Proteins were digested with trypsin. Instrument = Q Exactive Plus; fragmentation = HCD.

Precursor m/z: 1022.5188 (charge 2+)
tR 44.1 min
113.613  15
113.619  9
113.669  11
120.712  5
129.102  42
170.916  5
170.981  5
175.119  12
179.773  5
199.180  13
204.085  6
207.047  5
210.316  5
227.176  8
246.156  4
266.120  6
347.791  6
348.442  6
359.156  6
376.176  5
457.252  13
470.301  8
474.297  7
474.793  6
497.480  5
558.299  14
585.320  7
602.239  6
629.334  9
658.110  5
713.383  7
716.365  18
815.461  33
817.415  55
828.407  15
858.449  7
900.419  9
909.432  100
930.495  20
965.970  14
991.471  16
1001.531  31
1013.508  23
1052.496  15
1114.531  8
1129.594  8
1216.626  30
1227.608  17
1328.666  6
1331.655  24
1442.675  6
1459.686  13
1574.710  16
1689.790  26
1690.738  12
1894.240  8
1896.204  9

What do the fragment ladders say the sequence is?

For the precursor at m/z 1022.5188 in charge state 2+, the neutral mass is 2043.023 Da.

Starting from water plus a proton (19.018), the y series reads from the C-terminus:
y1 175.119: +156.101 = R
y2 246.156: +71.037 = A
y(n) 457.252: +211.096 = tentatively N + P, order unknown
y(n) 558.299: +101.047 = T
y(n) 629.334: +71.035 = A
y(n) 716.365: +87.031 = S
y(n) 817.415: +101.050 = T
y(n) 930.495: +113.080 = L/I
y(n) 1001.531: +71.036 = A
y(n) 1129.594: +128.063 = Q
y(n) 1216.626: +87.032 = S
y(n) 1331.655: +115.029 = D
Delta (MH+ - last y): 712.38 = a gap of unknown composition

In the b series, reading runs from the N-terminus and begins at a proton (1.007):
b2 227.176: +226.169 = tentatively L/I + L/I
b4 470.301: +243.125 = tentatively D + K, or R + S, order unknown
b5 585.320: +115.019 = D
b6 713.383: +128.063 = Q
b7 828.407: +115.024 = D
b(n) 1114.531: +286.124 = a gap of unknown composition
b(n) 1227.608: +113.077 = L/I
b(n) 1328.666: +101.058 = T

These steps get as far as {226.169}{243.125}DQDSQALTSAT{211.096}AR, leaving the gaps open. Read L as L or I.

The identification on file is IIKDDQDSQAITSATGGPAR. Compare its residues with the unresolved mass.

II accounts for the 226.169 gap (calc. 226.168).
KD accounts for the 243.125 gap (calc. 243.122).
GGP accounts for the 211.096 gap (calc. 211.096).
Total: 2043.023 Da calculated, 2043.023 Da from the precursor.

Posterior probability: 0.99
Matched peaks: 909.432 y18++ | 817.415 y9 | 1001.531 y11 | 1216.626 y13 | 1689.790 y17 | 1331.655 y14 | 1013.508 p-H2O++ | 930.495 y10 | 716.365 y8 | 1227.608 b11 | 1574.710 y16 | 828.407 b7 | 965.970 y19++ | 558.299 y6 | 199.180 a2 | 457.252 y5 | 1459.686 y15 | 175.119 y1 | 900.419 y18-H2O++ | 629.334 y7 | 470.301 b4 | 227.176 b2 | 1129.594 y12 | 1114.531 b10 | 713.383 b6 | 585.320 b5 | 1442.675 y15-NH3 | 359.156 int KDD | 1328.666 b12 | 246.156 y2